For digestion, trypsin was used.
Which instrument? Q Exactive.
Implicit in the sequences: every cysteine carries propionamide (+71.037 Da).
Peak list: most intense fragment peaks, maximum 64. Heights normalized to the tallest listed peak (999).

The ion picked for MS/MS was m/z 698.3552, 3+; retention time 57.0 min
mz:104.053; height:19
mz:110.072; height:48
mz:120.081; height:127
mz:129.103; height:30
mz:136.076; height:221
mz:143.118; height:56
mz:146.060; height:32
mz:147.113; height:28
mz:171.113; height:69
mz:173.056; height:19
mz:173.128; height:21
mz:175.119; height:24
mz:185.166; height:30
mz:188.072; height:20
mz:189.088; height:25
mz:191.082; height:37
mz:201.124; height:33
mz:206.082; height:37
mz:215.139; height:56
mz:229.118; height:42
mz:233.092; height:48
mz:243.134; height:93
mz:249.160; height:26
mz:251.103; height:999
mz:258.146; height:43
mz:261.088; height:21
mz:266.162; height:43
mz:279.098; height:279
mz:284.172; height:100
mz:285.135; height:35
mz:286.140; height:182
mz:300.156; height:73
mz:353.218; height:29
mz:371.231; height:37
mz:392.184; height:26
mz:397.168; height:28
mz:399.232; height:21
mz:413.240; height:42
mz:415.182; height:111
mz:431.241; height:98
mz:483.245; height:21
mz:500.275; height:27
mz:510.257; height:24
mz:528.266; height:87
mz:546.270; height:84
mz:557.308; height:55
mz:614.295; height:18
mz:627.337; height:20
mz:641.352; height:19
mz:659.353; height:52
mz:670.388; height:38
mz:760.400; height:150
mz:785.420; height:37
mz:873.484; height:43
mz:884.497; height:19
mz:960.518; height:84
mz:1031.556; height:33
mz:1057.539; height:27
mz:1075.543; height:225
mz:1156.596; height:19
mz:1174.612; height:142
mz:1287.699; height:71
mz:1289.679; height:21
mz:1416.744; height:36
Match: DYLDGLELVDSITLDFHK, medium or DYLDGIELVDSITLDFHK, very low
Leucine and isoleucine cannot be told apart here.
Precursor neutral mass: 2092.044 Da
Assignments under the best match:
251.103: a2
279.098: b2
1075.543: y9
136.076: immonium Y
286.140: int. LDG
760.400: y6
1174.612: y10
120.081: immonium F
415.182: int. DGLE
284.172: y2
431.241: y3
243.134: int. LE
960.518: y8
546.270: y4
300.156: int. GLE
1287.699: y11
171.113: int. GL
143.118: int. GL-CO
215.139: int. IT
659.353: y5
110.072: immonium H
266.162: y2-H2O
873.484: y7
229.118: int. LD
413.240: int. GLEL
785.420: y14-NH3++
1416.744: y12
285.135: int. FH
201.124: int. SI
129.103: y1-H2O
147.113: y1
1057.539: y9-H2O
392.184: b3
261.088: b2-H2O
173.128: int. SI-CO
173.056: int. DG
1156.596: y10-H2O